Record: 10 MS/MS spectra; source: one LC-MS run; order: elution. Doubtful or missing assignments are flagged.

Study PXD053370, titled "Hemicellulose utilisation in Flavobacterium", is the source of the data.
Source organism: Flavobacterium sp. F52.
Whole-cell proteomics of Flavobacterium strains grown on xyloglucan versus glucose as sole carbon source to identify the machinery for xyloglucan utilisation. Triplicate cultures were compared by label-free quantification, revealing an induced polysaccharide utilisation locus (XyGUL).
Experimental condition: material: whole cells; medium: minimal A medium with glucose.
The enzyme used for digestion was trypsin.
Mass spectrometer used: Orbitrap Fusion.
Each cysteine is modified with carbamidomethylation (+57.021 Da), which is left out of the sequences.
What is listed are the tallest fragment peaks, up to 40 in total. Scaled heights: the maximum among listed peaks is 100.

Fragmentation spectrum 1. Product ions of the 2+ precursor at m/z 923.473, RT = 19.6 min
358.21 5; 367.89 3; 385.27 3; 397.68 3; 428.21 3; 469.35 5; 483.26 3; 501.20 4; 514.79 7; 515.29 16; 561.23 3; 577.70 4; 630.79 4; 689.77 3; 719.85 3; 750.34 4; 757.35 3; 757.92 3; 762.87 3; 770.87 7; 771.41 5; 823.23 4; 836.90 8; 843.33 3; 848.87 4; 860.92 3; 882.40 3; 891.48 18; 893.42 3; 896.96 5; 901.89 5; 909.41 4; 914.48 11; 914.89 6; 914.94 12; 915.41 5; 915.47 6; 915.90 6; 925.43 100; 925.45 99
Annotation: 914.48 [b_10] | 770.87 [b_17-H2O++] | 891.48 [parent-CH4SO++]
Sequences that fit:
1. KVGVLTSGGDSPGM[Oxidation]NAAIR	low

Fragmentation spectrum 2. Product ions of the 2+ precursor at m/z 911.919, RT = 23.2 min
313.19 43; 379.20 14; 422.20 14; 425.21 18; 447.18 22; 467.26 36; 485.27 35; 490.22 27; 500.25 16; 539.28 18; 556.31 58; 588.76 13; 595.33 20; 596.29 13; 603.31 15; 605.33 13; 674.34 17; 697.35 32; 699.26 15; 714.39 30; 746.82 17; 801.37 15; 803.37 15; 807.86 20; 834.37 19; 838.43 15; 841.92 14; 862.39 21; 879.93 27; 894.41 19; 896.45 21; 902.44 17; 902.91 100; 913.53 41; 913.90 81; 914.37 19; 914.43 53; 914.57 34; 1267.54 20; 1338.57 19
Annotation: 490.22 [y_4] | 603.31 [y_5 +L] | 674.34 [y_6 +A] | 1267.54 [y_12] | 1338.57 [y_13 +A] | 313.19 [b_3 +QAI] | 485.27 [b_5 +TA] | 556.31 [b_6 +A] | 746.82 [y_15-H2O++] | 803.37 [y_16-H2O++] | 467.26 [b_5-H2O] | 539.28 [b_6-NH3] | 595.33 [b_7-H2O] | 596.29 [b_7-NH3] | 697.35 [b_8-NH3] | 879.93 [parent-CH4SO++] | 902.91 [parent-H2O++]
Sequences that fit:
1. QAITAAGTGCM[Oxidation]AALDAER	fairly high

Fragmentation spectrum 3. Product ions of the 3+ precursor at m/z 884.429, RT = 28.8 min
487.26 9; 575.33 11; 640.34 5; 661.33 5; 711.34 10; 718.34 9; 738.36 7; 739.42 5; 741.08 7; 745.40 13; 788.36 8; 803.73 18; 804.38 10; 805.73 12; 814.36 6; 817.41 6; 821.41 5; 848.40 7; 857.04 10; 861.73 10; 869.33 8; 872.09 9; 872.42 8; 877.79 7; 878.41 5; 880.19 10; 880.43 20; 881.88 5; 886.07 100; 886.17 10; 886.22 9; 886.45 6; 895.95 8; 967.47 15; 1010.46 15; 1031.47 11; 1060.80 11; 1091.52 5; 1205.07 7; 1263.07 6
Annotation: 661.33 [y_6] | 1010.46 [y_8 +YW] | 711.34 [y_12++] | 967.47 [y_17++] | 1205.07 [y_21++] | 718.34 [b_6] | 821.41 [b_15++]
Sequences that fit:
1. IEKDTMGEVQVPADKYWGAQTER	low

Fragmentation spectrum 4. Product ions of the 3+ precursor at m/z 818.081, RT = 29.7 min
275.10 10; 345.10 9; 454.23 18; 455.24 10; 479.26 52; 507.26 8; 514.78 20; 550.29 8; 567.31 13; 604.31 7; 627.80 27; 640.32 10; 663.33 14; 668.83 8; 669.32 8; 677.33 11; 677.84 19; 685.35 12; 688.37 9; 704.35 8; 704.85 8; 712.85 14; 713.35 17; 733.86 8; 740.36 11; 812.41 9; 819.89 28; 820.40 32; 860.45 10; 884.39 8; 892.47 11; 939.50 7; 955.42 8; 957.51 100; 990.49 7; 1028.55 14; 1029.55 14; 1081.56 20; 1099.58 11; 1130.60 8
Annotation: 688.37 [y_6] | 860.45 [y_8 +TA] | 957.51 [y_9 +P] | 479.26 [y_9++] | 1028.55 [y_10 +A] | 514.78 [y_10++] | 1099.58 [y_11 +A] | 550.29 [y_11++] | 892.47 [y_18++] | 669.32 [b_5] | 740.36 [b_6 +A] | 627.80 [b_11++] | 677.33 [b_12++ +V] | 712.85 [b_13++ +A] | 939.50 [y_9-H2O] | 1081.56 [y_11-H2O] | 275.10 [b_2-NH3] | 668.83 [b_12-NH3++] | 812.41 [parent-NH3+++] | 455.24 [GLHF internal] | 713.35 [b_13++ M+1] | 1029.55 [y_10 M+1]
Sequences that fit:
1. YQTIYAKEEGAVAAPTAGLHFSK	fairly high

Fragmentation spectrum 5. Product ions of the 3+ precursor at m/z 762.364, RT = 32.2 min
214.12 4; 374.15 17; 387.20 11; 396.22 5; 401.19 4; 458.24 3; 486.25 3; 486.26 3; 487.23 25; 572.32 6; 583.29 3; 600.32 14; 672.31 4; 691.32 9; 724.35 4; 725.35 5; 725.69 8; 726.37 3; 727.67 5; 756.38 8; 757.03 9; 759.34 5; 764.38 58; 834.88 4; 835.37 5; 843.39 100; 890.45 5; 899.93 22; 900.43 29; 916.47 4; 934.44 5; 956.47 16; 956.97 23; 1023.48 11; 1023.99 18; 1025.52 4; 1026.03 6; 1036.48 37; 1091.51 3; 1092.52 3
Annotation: 934.44 [y_10] | 672.31 [y_14++] | 843.39 [y_18++] | 899.93 [y_19++ +I] | 956.47 [y_20++ +L] | 1036.48 [y_21++ +C] | 691.32 [y_21+++] | 724.35 [y_22+++ +V] | 374.15 [b_3 +NVC] | 487.23 [b_4 +L] | 600.32 [b_5 +I] | 834.88 [y_18-NH3++] | 583.29 [b_5-NH3] | 572.32 [a_5] | 387.20 [CLI internal] | 835.37 [y_18-NH3++ M+1] | 900.43 [y_19++ M+1] | 956.97 [y_20++ M+1]
Sequences that fit:
1. NVCLIPSSAHGTNPASAAMAGMK	fairly high

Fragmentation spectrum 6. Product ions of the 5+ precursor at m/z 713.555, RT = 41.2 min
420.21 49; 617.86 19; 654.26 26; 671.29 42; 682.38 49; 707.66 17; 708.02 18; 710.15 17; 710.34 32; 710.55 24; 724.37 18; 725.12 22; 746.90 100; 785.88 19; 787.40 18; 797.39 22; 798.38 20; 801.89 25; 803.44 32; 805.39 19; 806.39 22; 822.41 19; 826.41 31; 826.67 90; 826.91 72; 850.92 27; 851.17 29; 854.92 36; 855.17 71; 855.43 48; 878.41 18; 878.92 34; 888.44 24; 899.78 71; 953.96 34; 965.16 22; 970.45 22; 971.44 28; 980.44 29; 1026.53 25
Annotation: 617.86 [y_11++] | 682.38 [y_12++ +E] | 746.90 [y_13++ +E] | 803.44 [y_14++ +L] | 1026.53 [y_20++] | 899.78 [y_25+++] | 965.16 [y_27+++ +PV] | 671.29 [b_6] | 654.26 [b_6-NH3] | 710.15 [parent-NH3^5]
Sequences that fit:
1. FNTGHNPVDFVFHGGSGSTLEEIREGISYGVIK	low

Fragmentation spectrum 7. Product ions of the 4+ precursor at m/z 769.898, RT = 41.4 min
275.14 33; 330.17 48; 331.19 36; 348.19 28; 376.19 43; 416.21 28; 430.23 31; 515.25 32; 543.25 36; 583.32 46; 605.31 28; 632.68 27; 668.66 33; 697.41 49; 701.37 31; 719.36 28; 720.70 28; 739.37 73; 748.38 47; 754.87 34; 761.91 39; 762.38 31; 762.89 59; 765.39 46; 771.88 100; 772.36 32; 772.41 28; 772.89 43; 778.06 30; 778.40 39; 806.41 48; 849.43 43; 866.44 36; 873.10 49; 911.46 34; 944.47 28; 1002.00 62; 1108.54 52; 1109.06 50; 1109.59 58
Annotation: 430.23 [y_4] | 701.37 [y_7 +ASI] | 1002.00 [y_19++] | 1108.54 [y_22++ +GGV] | 739.37 [y_22+++] | 348.19 [b_3 +VFT] | 748.38 [b_7] | 765.39 [parent-H2O++++] | 330.17 [ESL internal]
Sequences that fit:
1. VFTLAESLGGVESLANHPALMTHASIPADK	low

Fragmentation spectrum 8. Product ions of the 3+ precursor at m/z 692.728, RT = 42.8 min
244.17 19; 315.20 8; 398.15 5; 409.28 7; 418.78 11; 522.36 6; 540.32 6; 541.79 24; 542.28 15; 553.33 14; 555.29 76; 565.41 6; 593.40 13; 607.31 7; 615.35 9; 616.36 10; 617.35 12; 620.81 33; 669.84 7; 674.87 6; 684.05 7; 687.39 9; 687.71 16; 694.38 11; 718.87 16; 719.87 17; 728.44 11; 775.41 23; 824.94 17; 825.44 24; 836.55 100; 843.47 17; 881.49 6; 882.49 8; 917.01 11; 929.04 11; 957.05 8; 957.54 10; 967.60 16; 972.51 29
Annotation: 244.17 [y_2 +PK] | 315.20 [y_3 +A] | 836.55 [y_8] | 418.78 [y_8++] | 620.81 [b_11++] | 718.87 [b_13++ +PV] | 775.41 [b_14++ +I] | 824.94 [b_15++ +V] | 881.49 [b_16++ +I] | 917.01 [b_17++ +A] | 593.40 [PVIVIA internal] | 825.44 [b_15++ M+1]
Sequences that fit:
1. HGPIALIDEFM[Oxidation]PVIVIAPK	fairly high
From protein: Glutamine--fructose-6-phosphate aminotransferase [isomerizing] (glmS, A0AAC9GI14)

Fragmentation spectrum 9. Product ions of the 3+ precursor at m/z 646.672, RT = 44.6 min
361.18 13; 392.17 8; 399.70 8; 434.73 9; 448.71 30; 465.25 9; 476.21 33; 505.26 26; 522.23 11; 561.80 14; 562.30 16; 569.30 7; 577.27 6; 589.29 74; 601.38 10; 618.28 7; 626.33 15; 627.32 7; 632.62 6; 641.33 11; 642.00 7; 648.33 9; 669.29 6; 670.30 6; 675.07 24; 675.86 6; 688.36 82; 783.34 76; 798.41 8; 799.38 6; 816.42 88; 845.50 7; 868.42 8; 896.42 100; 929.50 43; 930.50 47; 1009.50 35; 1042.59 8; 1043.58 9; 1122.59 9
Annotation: 361.18 [y_3 +EGR] | 476.21 [y_4 +D] | 589.29 [y_5 +L] | 688.36 [y_6 +V] | 816.42 [y_7 +Q] | 929.50 [y_8 +L] | 465.25 [y_8++] | 1042.59 [y_9 +L] | 522.23 [b_5] | 669.29 [b_6 +F] | 783.34 [b_7 +N] | 392.17 [b_7++] | 896.42 [b_8 +I] | 448.71 [b_8++] | 1009.50 [b_9 +L] | 505.26 [b_9++] | 1122.59 [b_10 +L] | 561.80 [b_10++] | 798.41 [y_7-H2O] | 399.70 [y_7-H2O++] | 868.42 [a_8] | 562.30 [b_10++ M+1] | 930.50 [y_8 M+1]
Sequences that fit:
1. AHPDTFNILLQVLDEGR	high

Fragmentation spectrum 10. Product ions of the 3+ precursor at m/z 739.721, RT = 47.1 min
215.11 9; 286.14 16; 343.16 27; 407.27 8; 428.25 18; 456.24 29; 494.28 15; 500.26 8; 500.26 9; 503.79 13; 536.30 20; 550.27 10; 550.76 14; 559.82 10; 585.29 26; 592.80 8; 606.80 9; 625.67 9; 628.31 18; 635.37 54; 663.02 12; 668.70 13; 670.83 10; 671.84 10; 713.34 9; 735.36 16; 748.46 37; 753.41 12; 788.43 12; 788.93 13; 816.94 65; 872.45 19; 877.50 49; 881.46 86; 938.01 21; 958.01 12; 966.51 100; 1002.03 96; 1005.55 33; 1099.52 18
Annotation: 407.27 [y_3 +FLK] | 536.30 [y_4 +E] | 635.37 [y_5 +V] | 748.46 [y_6 +I] | 877.50 [y_7 +E] | 1005.55 [y_8 +Q] | 559.82 [y_9++ +I] | 788.43 [y_13++] | 816.94 [y_14++ +G] | 881.46 [y_15++ +E] | 938.01 [y_16++ +L] | 966.51 [y_17++ +G] | 1002.03 [y_18++ +A] | 215.11 [b_2 +DV] | 286.14 [b_3 +A] | 343.16 [b_4 +G] | 456.24 [b_5 +L] | 585.29 [b_6 +E] | 713.34 [b_8 +GA] | 1099.52 [b_11 +KEE] | 550.27 [b_11++] | 606.80 [b_12++ +I] | 670.83 [b_13++ +Q] | 735.36 [b_14++ +E] | 494.28 [y_8-H2O++] | 872.45 [y_15-H2O++] | 958.01 [y_17-NH3++] | 428.25 [a_5] | 788.93 [y_13++ M+1]
Sequences that fit:
1. DVAGLEGAKEEIQEIVEFLK	high